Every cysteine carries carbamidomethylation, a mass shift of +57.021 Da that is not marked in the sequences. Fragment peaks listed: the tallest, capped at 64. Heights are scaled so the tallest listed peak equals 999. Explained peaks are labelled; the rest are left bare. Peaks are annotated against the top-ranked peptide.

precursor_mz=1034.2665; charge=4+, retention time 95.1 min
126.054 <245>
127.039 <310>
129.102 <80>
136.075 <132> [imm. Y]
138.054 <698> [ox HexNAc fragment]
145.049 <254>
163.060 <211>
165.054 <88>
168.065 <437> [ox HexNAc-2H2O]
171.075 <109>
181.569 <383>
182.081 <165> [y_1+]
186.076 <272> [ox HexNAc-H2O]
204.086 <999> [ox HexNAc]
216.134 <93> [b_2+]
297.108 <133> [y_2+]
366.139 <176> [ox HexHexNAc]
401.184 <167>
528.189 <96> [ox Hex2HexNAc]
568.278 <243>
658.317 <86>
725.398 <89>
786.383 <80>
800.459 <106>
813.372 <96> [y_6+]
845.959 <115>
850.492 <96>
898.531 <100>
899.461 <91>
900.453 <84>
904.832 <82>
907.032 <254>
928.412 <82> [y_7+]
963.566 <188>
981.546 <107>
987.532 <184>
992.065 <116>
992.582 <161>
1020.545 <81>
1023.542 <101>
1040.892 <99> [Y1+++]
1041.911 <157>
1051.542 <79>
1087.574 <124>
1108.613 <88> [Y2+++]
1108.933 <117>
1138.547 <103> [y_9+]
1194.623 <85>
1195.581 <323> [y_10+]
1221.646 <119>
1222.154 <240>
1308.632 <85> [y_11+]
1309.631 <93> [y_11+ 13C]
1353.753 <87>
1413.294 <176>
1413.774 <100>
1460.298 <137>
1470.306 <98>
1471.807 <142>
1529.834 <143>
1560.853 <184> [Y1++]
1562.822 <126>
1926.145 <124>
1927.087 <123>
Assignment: SKTVIGKARLNN(+1216.42)ITIIGPLDM(+15.99)KQIDY
Confidence in the match: fairly confident
Modifications: an N-glycan of composition HexNAc2Hex5 on N12 and oxidation on M21
Mass error: +0.8 ppm
Bond coverage: 8 of 25
From protein: Transmembrane protein 106B (TMEM106B, Q9NUM4)
Location: 172-197
Neutral mass: 4133.037 Da

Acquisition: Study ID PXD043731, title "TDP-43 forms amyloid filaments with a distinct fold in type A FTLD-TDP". The sample originates from Homo sapiens. Proteins were subjected to digestion with chymotrypsin. Measured on Orbitrap Eclipse (HCD).